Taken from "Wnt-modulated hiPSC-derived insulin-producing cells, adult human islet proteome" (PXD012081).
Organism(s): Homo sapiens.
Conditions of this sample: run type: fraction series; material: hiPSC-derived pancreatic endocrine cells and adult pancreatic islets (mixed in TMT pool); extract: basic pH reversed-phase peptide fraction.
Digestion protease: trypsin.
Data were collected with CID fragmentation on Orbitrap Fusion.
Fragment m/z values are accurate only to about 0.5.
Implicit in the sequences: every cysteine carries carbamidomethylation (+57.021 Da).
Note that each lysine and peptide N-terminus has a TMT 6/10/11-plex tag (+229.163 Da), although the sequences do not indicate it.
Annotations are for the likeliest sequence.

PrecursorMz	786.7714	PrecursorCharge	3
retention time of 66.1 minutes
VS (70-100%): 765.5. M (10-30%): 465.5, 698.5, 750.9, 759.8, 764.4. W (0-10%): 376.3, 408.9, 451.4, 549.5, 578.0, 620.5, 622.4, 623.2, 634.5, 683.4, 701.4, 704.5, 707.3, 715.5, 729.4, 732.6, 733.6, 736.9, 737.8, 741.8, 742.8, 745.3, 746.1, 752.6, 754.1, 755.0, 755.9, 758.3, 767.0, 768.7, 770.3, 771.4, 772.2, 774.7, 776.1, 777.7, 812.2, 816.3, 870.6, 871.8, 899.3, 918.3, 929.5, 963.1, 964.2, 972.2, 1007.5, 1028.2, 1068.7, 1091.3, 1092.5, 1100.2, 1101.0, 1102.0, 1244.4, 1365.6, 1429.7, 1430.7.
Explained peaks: {"y6": 729.4, "y13": 1429.7, "y13^2": 715.5, "y16^2": 1007.5, "b3^2": 408.9, "b4": 929.5, "b4^2": 465.5, "b6^2": 549.5, "b7^2": 578.0, "b8^2": 634.5, "b9^2": 698.5, "b14^2": 972.2, "b16^2": 1092.5, "y13 13C": 1430.7}
Rank 1: DKNIPAGLQSM[Oxidation]NQALQR
Conf.: 0.99
Modified residues: oxidation on M11
Calculated mass: 2357.2891 Da
Matched intensity: 22%
Bond coverage: 10 of 16
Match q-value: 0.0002
Source protein: Rab-like protein 6 (RABL6, Q3YEC7)
Protein positions: 18-34
Order taken from the database: K2-N3, P5-A6, S10-M11, N12-A14, L15-Q16